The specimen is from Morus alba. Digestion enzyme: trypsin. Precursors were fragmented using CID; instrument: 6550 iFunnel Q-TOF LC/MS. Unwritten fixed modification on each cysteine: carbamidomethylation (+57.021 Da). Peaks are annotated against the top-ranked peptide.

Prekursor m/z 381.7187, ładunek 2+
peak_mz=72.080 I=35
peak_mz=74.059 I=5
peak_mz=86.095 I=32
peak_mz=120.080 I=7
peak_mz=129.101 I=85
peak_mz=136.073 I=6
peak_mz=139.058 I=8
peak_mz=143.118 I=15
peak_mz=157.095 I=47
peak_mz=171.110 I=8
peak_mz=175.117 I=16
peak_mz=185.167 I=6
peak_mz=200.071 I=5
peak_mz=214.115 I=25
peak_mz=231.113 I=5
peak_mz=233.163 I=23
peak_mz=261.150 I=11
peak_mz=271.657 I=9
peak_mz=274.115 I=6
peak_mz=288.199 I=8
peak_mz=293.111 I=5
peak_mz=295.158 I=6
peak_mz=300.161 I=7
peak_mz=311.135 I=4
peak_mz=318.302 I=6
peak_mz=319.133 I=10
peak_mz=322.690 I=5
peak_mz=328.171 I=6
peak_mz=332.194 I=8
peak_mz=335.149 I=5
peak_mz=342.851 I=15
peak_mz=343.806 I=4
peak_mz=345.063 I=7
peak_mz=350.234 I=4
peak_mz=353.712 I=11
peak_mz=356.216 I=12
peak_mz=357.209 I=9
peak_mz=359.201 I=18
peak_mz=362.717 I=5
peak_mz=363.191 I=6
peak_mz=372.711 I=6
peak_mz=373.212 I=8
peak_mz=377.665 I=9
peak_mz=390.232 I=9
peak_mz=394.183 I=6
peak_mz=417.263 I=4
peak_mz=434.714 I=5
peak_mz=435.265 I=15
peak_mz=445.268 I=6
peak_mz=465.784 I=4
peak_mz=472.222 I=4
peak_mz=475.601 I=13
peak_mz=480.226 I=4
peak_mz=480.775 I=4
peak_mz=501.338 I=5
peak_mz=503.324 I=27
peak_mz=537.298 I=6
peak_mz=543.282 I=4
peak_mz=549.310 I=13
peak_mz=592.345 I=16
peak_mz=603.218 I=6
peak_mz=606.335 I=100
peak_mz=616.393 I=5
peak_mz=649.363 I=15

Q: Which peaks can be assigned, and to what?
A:
72.080: immonium V
86.095: immonium L/I
120.080: immonium F
129.101: a2
157.095: b2
175.117: y1
214.115: b3
288.199: y2
295.158: y5-NH3(2+)
311.135: b4-NH3
372.711: p-H2O(2+)
435.265: y3
549.310: y4

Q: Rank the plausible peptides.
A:
1) GVGNFLR | 0.98

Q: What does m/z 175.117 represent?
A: That peak, m/z 175.117, is y1: the last residue (R), charge 1+.

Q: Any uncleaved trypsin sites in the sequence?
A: No site was missed.